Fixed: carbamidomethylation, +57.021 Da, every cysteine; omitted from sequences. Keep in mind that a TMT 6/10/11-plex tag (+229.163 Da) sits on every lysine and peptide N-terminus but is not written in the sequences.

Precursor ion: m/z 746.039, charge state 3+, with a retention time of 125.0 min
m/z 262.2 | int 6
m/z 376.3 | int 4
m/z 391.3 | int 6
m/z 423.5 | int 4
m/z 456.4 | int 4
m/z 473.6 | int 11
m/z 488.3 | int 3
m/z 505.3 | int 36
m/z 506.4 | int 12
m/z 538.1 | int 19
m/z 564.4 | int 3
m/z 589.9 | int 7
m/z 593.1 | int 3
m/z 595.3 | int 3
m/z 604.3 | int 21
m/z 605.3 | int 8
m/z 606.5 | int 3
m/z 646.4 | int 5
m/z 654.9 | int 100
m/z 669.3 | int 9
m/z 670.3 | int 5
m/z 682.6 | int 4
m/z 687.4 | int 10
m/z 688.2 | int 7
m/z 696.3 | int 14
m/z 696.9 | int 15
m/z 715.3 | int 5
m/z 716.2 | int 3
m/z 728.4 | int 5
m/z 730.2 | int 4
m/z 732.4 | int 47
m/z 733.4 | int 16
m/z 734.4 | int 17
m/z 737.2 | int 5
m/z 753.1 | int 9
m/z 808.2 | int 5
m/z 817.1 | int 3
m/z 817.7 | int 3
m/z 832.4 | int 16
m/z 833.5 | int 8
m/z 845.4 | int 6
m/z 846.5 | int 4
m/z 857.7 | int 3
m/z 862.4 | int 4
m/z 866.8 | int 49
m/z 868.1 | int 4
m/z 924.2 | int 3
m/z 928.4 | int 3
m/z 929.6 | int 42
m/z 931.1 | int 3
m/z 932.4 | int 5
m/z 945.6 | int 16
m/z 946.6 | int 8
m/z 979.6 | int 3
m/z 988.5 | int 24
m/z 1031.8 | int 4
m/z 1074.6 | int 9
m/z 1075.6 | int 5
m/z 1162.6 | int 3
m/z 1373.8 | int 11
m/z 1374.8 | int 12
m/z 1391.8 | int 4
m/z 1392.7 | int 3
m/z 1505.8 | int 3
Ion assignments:
b12++	866.8
y6	732.4
y4	505.3
y5	604.3
b6++	538.1
b5	945.6
y6 isotope	733.4
b4	832.4
b9++	696.3
b5++	473.6
b9-H2O++	687.4
b10++	753.1
b3	669.3
b6	1074.6
b4 isotope	833.5
b5 isotope	946.6
y5 isotope	605.3
y2	262.2
y7	845.4
y3	391.3
b6 isotope	1075.6
y6-NH3	715.3
y8	932.4
y11++	646.4
b3 isotope	670.3
b9	1391.8
y7++	423.5
b11++	817.1
y10	1162.6
b9 isotope	1392.7
y6-NH3 isotope	716.2
Possible sequences:
1. IYYYLEDDSIQVNESR [near certain]
Modified residues: only the fixed ones | Elemental formula: C97[13C]4H151N22[15N]O34 | Share of listed intensity explained: 53% | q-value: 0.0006 | Protein: Flagellar protofilament ribbon protein rib74 (PAPYR_6646, A0ABQ8UEV6) | Position in protein: 115-130 | Observed mass: 2235.095 Da

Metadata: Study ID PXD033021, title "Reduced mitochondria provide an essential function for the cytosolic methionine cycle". In terms of species, the sample is from Paratrimastix pyriformis. Sample conditions: material: cells; tmt channels: differential centrifugation subcellular fractions (LOPIT). Protease for the digest: trypsin. Instrument used: Orbitrap Fusion. Fragmentation used: CID. Fragment m/z values are accurate only to about 0.5.